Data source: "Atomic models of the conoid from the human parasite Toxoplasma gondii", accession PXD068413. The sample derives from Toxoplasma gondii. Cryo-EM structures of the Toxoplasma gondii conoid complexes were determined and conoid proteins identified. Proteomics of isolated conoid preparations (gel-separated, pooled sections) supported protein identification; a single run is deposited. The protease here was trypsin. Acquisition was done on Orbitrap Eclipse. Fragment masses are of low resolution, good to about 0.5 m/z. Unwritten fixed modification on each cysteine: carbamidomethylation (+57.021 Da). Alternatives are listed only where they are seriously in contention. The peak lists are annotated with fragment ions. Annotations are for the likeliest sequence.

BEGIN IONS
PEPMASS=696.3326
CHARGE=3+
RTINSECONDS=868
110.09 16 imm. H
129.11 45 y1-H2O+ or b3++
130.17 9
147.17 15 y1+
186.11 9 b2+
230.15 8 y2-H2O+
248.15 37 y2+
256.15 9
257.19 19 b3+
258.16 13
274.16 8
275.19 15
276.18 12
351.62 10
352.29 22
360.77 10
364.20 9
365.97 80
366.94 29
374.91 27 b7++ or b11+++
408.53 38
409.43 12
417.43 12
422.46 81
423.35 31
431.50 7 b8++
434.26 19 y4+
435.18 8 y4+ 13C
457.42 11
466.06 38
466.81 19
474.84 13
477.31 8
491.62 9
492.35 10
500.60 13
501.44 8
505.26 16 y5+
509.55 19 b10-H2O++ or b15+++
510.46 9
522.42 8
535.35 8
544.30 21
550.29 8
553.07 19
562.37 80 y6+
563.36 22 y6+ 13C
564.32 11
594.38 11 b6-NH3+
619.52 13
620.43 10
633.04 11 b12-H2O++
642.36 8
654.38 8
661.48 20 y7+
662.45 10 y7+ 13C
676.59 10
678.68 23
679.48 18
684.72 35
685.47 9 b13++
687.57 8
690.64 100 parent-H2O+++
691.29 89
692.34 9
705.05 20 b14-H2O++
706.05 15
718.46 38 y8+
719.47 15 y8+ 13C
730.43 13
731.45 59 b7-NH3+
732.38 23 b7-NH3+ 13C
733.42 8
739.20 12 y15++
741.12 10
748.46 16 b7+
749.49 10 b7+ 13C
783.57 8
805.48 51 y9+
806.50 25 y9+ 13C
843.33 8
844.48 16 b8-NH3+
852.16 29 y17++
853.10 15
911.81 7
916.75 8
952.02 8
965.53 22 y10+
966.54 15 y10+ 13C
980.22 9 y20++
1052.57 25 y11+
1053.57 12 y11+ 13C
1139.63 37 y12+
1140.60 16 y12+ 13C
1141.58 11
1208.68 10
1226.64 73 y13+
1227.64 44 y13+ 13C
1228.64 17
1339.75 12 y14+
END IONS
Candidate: QGAKPEHISSSCSGVGAGETK 0.99
Modified residues: only the fixed ones | Monoisotopic mass: 2085.9749 Da | Error: +0.5 ppm | Matched intensity: 52% | Order taken from the database: P5-E6, G18-E19